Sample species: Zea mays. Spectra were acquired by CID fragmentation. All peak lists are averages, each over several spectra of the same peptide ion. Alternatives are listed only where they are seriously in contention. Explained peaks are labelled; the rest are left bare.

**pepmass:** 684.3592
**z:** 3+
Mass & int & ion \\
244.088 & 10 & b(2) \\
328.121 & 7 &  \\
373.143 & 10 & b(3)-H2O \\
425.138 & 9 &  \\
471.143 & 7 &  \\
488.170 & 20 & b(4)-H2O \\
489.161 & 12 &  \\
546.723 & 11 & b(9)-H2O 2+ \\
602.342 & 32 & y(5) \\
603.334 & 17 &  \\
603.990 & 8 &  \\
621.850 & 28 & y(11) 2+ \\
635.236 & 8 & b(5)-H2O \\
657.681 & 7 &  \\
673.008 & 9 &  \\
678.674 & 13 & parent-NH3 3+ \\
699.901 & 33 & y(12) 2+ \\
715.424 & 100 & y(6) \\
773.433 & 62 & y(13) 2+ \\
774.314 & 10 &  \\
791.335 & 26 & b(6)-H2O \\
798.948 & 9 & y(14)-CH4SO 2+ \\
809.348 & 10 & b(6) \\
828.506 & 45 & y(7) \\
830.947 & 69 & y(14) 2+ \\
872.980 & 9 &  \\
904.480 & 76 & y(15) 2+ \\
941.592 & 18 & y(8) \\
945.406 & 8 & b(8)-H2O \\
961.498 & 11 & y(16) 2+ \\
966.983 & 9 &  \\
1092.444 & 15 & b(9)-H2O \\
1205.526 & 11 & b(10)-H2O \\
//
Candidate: ENFDFRPGM[+15.9949]IIINLDLK
Confidence: almost certain
Other contenders: none close
Mods: oxidation on M9; Chemical formula: C93H147N23O27S; Calculated monoisotopic mass: 2050.0557 Da; Matched intensity: 85%; Bonds covered: 10 of 16